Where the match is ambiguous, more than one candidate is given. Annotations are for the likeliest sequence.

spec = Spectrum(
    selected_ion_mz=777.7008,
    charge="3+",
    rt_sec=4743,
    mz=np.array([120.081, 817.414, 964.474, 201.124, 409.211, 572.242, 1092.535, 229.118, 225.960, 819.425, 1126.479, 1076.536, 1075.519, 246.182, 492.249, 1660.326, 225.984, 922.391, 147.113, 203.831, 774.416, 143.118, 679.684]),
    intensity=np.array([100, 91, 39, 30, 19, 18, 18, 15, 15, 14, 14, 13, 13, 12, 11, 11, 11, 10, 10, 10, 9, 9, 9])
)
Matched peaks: imm(F) 120.081, y1 147.113, a2 201.124, b2 229.118, y2 246.182, y7++ 409.211, y4 492.249, int(PLDMD) 572.242, y7 817.414, b8 922.391, y8 964.474, y9-NH3 1075.519, y9 1092.535, b10 1126.479
Assignment: EVFTDTDNFGIQFPLDMDVK [90%]
PTMs: none
Molecular formula: C105H155N23O35S
Calculated mass: 2330.0777 Da
Error: +1.2 ppm
Explained intensity: 80%
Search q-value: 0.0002
Precursor neutral mass: 2330.081 Da

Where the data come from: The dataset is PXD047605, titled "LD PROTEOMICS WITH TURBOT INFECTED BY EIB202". The sample material stems from Scophthalmus maximus. Sample details: material: liver lipid droplets; time: 48 hours post-injection; treatment: PBS injection (control). enzyme=trypsin. Mass spectrometer: Q Exactive HF. Fragmentation method: HCD.